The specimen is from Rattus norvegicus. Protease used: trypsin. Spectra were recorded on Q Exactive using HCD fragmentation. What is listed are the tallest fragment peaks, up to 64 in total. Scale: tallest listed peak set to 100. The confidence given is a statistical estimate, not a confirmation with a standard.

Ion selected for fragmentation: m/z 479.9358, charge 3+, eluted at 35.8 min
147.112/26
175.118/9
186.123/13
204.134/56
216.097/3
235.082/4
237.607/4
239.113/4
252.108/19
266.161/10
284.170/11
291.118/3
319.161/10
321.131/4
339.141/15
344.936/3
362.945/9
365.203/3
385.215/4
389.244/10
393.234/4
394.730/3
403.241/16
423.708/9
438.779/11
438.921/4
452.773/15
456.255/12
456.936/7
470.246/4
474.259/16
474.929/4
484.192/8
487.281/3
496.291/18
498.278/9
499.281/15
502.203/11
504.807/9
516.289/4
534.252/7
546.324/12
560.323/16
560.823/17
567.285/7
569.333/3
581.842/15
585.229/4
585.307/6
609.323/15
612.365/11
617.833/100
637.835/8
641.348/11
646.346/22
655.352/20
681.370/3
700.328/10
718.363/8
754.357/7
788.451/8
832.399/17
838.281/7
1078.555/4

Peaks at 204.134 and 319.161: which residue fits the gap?
Subtraction gives 115.027, which matches the residue mass of aspartate (D) (115.027).

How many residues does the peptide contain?
13 residues in total.

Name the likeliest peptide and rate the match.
{"RPRPLNAVSQDGK": "almost certain"}

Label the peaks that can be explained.
ion	m/z
y1	147.112
y2-H2O	186.123
y2	204.134
SQ internal	216.097
y3	319.161
b3-NH3	393.234
b7-NH3^2	394.730
b7^2	403.241
b8^2	452.773
precursor-NH3^3	474.259
b9-H2O^2	487.281
b9^2	496.291
y5	534.252
b10^2	560.323
b10^2 13C	560.823
b11-NH3^2	609.323
b11^2	617.833
b12-NH3^2	637.835
y12^2	641.348
b12^2	646.346
b7-NH3	788.451

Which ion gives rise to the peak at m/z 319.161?
The ion at m/z 319.161 is y3, corresponding to the last 3 residues (DGK), charge 1+.

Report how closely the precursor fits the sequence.
The m/z should be 479.9355 in theory, so the error is +0.5 ppm.

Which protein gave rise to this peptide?
Y-box-binding protein 3 (Ybx3, Q62764), residues 327 to 339.

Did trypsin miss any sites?
Count: 0.